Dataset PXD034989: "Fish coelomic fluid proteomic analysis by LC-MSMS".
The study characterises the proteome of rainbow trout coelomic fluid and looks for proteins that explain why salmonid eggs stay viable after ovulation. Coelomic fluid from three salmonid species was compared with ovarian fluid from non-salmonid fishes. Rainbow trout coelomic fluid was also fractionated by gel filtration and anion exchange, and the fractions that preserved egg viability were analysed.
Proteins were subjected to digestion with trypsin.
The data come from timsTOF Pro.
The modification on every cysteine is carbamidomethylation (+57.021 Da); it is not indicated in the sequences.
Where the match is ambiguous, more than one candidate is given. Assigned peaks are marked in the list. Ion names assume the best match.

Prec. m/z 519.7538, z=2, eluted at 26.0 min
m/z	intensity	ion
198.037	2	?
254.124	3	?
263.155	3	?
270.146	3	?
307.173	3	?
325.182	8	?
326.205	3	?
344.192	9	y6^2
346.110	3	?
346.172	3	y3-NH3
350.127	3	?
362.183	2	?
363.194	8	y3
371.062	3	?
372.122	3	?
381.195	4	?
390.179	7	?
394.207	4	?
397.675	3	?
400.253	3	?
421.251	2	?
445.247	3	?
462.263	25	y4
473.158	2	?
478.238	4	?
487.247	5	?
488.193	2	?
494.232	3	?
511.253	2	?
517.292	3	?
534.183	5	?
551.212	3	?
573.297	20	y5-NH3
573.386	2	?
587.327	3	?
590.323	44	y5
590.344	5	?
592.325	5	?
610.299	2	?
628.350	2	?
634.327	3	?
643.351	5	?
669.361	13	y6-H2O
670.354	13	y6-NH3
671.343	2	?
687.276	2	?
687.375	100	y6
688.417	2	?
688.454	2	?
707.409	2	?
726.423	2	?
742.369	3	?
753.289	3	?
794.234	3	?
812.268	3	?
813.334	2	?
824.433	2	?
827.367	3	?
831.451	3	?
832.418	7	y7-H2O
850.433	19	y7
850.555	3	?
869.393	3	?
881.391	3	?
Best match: GMYPQVSTR
Posterior probability: 99%
Modified residues: none
Molecular formula: C44H71N13O14S
Calculated monoisotopic mass: 1037.4964 Da
Mass error: -3.2 ppm
Intensity explained: 61%
Bonds covered: 5 of 8
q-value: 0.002
Order not shown by the fragments: G1-M2, S7-R9